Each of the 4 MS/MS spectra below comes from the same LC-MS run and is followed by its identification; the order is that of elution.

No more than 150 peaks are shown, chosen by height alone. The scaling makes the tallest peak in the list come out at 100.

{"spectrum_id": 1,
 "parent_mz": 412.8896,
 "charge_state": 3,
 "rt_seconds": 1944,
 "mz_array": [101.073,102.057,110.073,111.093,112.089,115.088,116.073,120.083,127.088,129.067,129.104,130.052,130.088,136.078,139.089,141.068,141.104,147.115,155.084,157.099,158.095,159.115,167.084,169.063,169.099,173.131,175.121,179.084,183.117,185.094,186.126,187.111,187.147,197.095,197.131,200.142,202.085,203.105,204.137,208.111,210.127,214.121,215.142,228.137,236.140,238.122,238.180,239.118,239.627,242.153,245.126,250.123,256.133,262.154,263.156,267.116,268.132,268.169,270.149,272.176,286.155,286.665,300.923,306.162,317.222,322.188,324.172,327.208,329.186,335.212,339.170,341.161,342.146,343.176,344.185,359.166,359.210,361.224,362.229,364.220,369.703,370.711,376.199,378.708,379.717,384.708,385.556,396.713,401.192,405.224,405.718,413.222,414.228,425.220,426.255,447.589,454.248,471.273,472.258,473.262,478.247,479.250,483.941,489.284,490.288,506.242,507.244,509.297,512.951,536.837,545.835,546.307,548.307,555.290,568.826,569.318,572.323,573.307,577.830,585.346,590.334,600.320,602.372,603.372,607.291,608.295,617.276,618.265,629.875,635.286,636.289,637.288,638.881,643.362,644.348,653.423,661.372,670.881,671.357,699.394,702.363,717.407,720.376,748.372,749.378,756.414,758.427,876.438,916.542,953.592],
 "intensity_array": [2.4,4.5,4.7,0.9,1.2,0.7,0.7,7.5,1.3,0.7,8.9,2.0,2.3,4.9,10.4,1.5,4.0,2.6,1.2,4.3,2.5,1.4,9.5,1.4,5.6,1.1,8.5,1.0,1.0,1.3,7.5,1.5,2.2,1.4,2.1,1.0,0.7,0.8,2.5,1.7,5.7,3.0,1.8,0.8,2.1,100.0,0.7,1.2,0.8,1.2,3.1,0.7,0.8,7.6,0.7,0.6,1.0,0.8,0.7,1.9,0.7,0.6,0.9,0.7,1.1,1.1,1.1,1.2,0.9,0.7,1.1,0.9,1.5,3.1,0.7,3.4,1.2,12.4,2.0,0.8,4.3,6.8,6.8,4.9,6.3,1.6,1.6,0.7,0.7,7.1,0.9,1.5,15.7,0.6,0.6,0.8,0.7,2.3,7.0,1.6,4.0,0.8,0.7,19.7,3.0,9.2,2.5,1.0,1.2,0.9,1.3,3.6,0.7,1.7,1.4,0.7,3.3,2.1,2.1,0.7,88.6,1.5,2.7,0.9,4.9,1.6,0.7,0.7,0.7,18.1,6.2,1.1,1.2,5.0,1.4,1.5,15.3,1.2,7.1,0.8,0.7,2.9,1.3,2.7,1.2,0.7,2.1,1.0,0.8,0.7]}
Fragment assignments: imm(Q) at 101.073, imm(E) at 102.057, imm(R-NH3) at 112.089, imm(Y) at 136.078, y1-NH3 at 158.095, y1 at 175.121, y4-H2O++ at 236.140, y2-NH3 at 245.126, y2 at 262.154, y2 M+1 at 263.156, b2 at 286.155, b3 at 343.176, y3 at 361.224, y3 M+1 at 362.229, y4-H2O at 471.273, y4-NH3 at 472.258, y4-NH3 M+1 at 473.262, a4 at 478.247, a4 M+1 at 479.250, y4 at 489.284, y4 M+1 at 490.288, b4 at 506.242, b4 M+1 at 507.244, y5-NH3 at 585.346, y5 at 602.372, y5 M+1 at 603.372, a5 at 607.291, a5 M+1 at 608.295, b5-H2O at 617.276, b5-NH3 at 618.265, b5 at 635.286, b5 M+1 at 636.289, b5 M+2 at 637.288, a6 at 720.376, b6 at 748.372, b6 M+1 at 749.378, b7 at 876.438
Proposed sequence: REGYELQVSR, probability 99%
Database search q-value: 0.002 | Precursor neutral mass: 1235.647 Da | Stretches of unproven order: R1-E2

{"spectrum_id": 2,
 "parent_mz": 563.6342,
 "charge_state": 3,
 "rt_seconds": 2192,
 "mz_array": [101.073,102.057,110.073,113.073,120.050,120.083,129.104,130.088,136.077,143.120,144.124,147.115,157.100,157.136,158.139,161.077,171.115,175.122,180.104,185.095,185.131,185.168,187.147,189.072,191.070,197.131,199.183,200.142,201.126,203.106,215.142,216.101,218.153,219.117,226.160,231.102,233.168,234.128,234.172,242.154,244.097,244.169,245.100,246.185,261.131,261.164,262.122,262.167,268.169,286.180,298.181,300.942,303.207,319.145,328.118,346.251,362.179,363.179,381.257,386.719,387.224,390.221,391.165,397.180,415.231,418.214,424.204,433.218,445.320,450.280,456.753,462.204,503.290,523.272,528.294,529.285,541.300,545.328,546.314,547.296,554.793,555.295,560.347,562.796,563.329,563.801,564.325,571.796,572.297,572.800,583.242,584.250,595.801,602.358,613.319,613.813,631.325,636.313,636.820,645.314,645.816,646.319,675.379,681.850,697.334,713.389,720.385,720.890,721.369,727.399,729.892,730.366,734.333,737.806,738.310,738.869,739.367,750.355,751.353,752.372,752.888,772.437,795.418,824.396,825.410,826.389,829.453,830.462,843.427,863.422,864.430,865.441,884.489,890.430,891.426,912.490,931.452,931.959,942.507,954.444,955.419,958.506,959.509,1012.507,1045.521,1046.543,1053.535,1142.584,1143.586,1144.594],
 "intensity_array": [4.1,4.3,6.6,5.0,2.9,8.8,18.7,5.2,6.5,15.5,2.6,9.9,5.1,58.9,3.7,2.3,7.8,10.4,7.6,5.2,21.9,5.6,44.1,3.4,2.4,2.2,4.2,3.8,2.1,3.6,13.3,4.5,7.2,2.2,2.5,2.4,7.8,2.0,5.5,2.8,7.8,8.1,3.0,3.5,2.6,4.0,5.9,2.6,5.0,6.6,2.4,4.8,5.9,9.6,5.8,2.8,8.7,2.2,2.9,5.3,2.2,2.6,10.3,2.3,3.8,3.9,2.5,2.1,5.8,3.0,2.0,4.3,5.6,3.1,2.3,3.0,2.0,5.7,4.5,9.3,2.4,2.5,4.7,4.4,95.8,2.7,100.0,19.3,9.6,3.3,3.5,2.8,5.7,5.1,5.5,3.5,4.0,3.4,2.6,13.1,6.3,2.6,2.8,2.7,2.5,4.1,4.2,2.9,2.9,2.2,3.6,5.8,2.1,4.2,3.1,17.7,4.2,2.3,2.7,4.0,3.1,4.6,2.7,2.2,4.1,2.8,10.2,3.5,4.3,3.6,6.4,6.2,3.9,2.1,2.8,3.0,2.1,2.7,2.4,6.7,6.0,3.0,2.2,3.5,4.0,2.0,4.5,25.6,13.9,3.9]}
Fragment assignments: imm(E) at 102.057, y1-H2O at 129.104, y1-NH3 at 130.088, y1 at 147.115, a2 at 157.136, a2 M+1 at 158.139, b2 at 185.131, y2-H2O at 200.142, y2-NH3 at 201.126, y2 at 218.153, b3-H2O at 268.169, b3 at 286.180, internal PDD at 328.118, y3 at 346.251, internal TLM[Oxidation] at 362.179, internal TLM[Oxidation] M+1 at 363.179, b4-H2O at 381.257, y7++ at 386.719, y7++ M+1 at 387.224, y8++ at 415.231, y4 at 445.320, y10++ at 523.272, b5-H2O at 528.294, y5 at 560.347, y11++ at 571.796, y11++ M+1 at 572.297, y11++ M+2 at 572.800, internal PSEGPD at 583.242, internal PSEGPD M+1 at 584.250, y12-CH4SO++ at 613.319, y12-H2O++ at 636.313, y12-H2O++ M+1 at 636.820, y12++ at 645.314, y12++ M+1 at 645.816, y12++ M+2 at 646.319, y6 at 675.379, y7 at 772.437, y8 at 829.453, y8 M+1 at 830.462, y9 at 958.506, y9 M+1 at 959.509, y10 at 1045.521, y11 at 1142.584, y11 M+1 at 1143.586, y11 M+2 at 1144.594
Proposed sequence: AITLM[Oxidation]PSEGPDDVKAK via the M+1 peak, probability 99%
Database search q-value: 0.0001 | Precursor neutral mass: 1687.881 Da (M+1 peak) | Stretches of unproven order: A1-I2

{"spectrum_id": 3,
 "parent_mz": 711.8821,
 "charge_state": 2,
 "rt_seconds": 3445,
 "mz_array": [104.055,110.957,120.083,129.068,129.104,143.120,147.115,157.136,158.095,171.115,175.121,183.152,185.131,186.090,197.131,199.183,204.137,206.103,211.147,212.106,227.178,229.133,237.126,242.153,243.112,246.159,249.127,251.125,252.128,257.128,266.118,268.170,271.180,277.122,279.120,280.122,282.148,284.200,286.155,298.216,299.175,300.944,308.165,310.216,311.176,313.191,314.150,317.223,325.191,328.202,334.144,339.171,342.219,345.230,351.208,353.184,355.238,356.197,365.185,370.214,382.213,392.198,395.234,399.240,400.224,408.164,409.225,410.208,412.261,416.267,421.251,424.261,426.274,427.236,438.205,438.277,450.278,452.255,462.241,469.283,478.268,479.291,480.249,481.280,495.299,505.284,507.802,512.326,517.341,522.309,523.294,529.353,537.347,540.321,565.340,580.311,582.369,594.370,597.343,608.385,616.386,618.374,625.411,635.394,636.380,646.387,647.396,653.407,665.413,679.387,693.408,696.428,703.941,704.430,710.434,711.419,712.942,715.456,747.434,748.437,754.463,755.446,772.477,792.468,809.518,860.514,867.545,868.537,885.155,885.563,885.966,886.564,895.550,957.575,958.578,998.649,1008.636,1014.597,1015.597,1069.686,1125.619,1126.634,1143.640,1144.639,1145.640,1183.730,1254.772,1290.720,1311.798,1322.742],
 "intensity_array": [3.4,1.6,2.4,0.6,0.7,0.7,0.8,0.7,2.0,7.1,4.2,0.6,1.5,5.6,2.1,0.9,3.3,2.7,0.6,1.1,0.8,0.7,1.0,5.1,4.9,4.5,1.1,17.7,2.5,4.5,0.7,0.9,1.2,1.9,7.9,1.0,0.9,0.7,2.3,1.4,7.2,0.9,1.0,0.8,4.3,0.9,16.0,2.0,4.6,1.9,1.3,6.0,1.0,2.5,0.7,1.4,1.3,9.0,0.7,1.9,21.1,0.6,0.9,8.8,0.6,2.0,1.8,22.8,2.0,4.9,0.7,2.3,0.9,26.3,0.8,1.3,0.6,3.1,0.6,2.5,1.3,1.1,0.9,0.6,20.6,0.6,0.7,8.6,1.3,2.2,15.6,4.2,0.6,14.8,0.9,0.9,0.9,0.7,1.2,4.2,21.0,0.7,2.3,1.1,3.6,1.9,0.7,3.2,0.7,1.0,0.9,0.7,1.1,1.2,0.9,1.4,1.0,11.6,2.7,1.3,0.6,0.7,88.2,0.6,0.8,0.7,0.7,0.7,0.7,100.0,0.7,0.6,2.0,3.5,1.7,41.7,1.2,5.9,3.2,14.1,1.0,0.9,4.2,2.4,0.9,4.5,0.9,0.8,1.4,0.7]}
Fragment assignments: imm(M) at 104.055, imm(F) at 120.083, y1-H2O at 129.104, y1 at 147.115, y2 at 204.137, a2 at 251.125, a2 M+1 at 252.128, b2 at 279.120, b2 M+1 at 280.122, y3 at 317.223, b3 at 408.164, y9++ at 479.291, y10++ at 507.802, y5 at 517.341, y6 at 646.387, y6 M+1 at 647.396, y7 at 747.434, y7 M+1 at 748.437, y8 at 860.514, y9 at 957.575, y9 M+1 at 958.578, y10 at 1014.597, y10 M+1 at 1015.597, y11 at 1143.640, y11 M+1 at 1144.639, y11 M+2 at 1145.640, y12 at 1290.720
Proposed sequence: MFEGPLTESILGK via the M+1 peak, probability 90%
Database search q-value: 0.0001 | Source protein: tRNA (guanine-N(1)-)-methyltransferase (trmD, A0A7Z8CY75) | Precursor neutral mass: 1421.750 Da (M+1 peak) | Stretches of unproven order: S9-I10

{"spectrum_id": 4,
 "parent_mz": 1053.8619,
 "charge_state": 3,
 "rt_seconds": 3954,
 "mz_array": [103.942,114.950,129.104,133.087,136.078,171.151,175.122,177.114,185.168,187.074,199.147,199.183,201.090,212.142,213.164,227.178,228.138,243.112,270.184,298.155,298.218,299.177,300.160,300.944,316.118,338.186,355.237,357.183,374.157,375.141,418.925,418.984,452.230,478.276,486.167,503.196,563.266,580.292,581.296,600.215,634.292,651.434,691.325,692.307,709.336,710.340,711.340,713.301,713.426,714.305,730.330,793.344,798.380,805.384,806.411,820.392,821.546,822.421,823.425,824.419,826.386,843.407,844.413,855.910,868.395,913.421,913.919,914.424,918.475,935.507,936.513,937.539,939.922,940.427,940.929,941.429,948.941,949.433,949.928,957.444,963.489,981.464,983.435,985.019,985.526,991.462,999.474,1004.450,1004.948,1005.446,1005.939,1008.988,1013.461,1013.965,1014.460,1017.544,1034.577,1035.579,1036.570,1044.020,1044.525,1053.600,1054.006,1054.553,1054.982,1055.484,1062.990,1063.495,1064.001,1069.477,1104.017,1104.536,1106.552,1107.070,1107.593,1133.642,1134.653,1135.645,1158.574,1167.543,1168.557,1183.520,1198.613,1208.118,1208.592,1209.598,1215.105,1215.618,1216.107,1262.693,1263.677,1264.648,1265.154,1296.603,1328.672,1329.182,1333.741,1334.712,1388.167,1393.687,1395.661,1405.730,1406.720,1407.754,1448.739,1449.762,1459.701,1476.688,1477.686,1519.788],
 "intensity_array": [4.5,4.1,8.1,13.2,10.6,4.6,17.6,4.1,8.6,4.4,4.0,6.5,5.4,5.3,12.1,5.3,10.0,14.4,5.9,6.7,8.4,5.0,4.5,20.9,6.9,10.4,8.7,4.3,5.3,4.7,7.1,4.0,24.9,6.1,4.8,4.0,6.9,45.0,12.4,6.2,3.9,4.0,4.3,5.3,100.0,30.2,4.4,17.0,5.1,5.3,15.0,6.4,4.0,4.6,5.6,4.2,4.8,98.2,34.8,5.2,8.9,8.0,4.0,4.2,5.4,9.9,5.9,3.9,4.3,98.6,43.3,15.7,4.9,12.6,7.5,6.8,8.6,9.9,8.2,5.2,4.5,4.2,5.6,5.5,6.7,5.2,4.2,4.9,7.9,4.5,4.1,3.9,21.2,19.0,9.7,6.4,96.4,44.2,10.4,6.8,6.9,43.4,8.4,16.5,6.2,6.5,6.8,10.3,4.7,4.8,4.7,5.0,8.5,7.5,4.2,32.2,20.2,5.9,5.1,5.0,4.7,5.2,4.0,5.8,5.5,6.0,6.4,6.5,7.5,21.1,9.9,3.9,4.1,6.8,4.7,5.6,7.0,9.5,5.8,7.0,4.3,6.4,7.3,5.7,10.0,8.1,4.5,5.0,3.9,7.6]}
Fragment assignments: imm(Y) at 136.078, internal VV-CO at 171.151, y1 at 175.122, internal VL-CO at 185.168, internal AD at 187.074, internal VV at 199.147, internal IL-CO at 199.183, internal AE at 201.090, internal VL at 213.164, internal IL at 227.178, internal NI at 228.138, b3 at 243.112, internal AEV at 300.160, internal DAE at 316.118, y2 at 338.186, internal ENI at 357.183, b4 at 374.157, internal NME at 375.141, y3 at 452.230, b5-NH3 at 486.167, b5 at 503.196, y4-NH3 at 563.266, y4 at 580.292, y4 M+1 at 581.296, b6-NH3 at 600.215, y5-H2O at 691.325, y5-NH3 at 692.307, y5 at 709.336, y5 M+1 at 710.340, y5 M+2 at 711.340, b7-NH3 at 713.301, b7-NH3 M+1 at 714.305, b7 at 730.330, y6-NH3 at 805.384, b14++ at 820.392, y6 at 822.421, y6 M+1 at 823.425, b8-NH3 at 826.386, b8 at 843.407, b8 M+1 at 844.413, b15++ at 855.910, b16++ at 913.421, b16++ M+1 at 913.919, b16++ M+2 at 914.424, y7-NH3 at 918.475, y7 at 935.507, y7 M+1 at 936.513, b17-H2O++ at 939.922, b9-NH3 at 940.427, b9-NH3 M+1 at 941.429, b17++ at 948.941, b9 at 957.444, y16++ at 963.489, b18-H2O++ at 1004.450, b18-NH3++ at 1004.948, b18-NH3++ M+1 at 1005.446, b18++ at 1013.461, b18++ M+1 at 1013.965, b18++ M+2 at 1014.460, y8-NH3 at 1017.544, y8 at 1034.577, y8 M+1 at 1035.579, b19++ at 1062.990, b19++ M+1 at 1063.495, b19++ M+2 at 1064.001, b20-NH3++ at 1104.017, b10 at 1104.536, y9 at 1133.642, y9 M+1 at 1134.653, y19++ at 1158.574, y20++ at 1215.105, y10 at 1262.693, y22++ at 1328.672, y22++ M+1 at 1329.182, y11 at 1333.741, y12 at 1448.739, b13 at 1476.688, b13 M+1 at 1477.686, y13 at 1519.788
Proposed sequence: GANMENILNFEKDYADAEVVLLEQNYR via the M+1 peak, probability 99%
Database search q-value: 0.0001 | Source protein: ATP-dependent DNA helicase (pcrA, A0AAW8R718) | Precursor neutral mass: 3158.564 Da (M+1 peak) | Stretches of unproven order: G1-N3, N6-I7, K12-D13

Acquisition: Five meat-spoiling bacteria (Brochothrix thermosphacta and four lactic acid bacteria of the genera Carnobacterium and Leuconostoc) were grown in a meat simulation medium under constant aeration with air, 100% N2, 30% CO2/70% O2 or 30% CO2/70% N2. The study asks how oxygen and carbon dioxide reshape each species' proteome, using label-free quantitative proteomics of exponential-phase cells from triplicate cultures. The protease used was trypsin. The peptide ions were fragmented by HCD; the mass spectrometer was Q Exactive HF-X.